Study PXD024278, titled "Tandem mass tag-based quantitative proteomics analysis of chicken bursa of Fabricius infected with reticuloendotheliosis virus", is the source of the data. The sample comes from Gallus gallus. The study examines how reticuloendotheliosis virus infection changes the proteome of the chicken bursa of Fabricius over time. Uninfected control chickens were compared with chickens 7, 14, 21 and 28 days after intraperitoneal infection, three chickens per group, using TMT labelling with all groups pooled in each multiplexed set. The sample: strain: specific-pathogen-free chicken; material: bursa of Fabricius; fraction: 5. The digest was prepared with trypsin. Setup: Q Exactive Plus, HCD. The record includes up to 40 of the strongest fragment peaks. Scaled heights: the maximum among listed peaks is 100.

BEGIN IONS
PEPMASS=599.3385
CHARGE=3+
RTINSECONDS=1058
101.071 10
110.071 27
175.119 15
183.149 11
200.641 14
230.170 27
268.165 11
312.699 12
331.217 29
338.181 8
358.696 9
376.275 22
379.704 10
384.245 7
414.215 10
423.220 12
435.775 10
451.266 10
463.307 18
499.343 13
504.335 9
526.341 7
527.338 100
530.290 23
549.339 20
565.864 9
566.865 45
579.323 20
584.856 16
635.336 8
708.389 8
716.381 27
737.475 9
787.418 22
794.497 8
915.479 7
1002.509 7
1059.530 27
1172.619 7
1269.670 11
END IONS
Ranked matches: {"[TMT6plex]-TPVPLGSQAHQIYR": "very strong"}
Modified residues: a TMT 6/10/11-plex tag on the N-terminus
Mass error: -0.4 ppm
Intensity explained: 61%
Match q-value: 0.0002
From protein: 3-hydroxyisobutyrate dehydrogenase (HIBADH, A0A1D5PH80)
Location: 295-308
Neutral mass: 1794.994 Da
Residues whose order the peaks leave open: P2-V3
Assigned peaks: 175.119 is y1; 338.181 is y2; 451.266 is y3; 579.323 is y4; 716.381 is y5; 358.696 is y5++; 787.418 is y6; 915.479 is y7; 1002.509 is y8; 1059.530 is y9; 1172.619 is y10; 1269.670 is y11; 635.336 is y11++; 331.217 is b1; 527.338 is b3; 737.475 is b5; 794.497 is b6; 499.343 is a3; 268.165 is PLG internal; 101.071 is imm(Q); 110.071 is imm(H); 230.170 is whole tag